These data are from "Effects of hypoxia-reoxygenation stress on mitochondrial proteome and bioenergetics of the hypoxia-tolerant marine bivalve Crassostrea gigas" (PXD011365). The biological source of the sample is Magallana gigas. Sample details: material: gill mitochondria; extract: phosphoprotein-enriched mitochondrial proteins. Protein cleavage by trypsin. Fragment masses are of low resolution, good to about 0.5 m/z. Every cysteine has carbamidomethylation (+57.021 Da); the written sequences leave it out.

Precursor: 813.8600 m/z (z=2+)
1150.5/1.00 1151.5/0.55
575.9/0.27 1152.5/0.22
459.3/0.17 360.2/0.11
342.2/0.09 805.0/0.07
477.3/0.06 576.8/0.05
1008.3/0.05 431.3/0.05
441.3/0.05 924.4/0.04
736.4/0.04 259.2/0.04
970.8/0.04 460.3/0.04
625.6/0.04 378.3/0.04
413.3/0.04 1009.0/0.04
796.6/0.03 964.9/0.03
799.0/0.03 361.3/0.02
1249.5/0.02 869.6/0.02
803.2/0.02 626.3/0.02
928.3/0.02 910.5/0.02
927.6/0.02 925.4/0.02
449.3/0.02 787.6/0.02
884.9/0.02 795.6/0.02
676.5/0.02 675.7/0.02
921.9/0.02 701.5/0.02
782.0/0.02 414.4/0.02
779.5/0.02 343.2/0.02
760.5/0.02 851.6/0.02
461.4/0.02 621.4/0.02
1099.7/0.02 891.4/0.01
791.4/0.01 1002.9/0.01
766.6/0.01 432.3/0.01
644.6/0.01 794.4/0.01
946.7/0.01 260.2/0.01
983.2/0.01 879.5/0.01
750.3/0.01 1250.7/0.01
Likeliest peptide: EFTVPEGMDCSQVK 0.99
Modifications: only the fixed ones
Chemical formula: C68H107N17O25S2
Calculated mass: 1625.7065 Da
Cleavages seen: 4 of 13
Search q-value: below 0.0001
Stretches of unproven order: E1-T3, P5-E6, G7-M8, D9-K14
Interpreted peaks: {"259.2": "b2-H2O+", "360.2": "b3-H2O+", "361.3": "b3-H2O+ isotope", "378.3": "b3+", "449.3": "a4+", "459.3": "b4-H2O+", "477.3": "b4+", "575.9": "y10++", "736.4": "y6+", "805.0": "parent-H2O++", "891.4": "b8+", "924.4": "y8+", "925.4": "y8+ isotope", "1150.5": "y10+", "1151.5": "y10+ isotope", "1249.5": "y11+", "1250.7": "y11+ isotope"}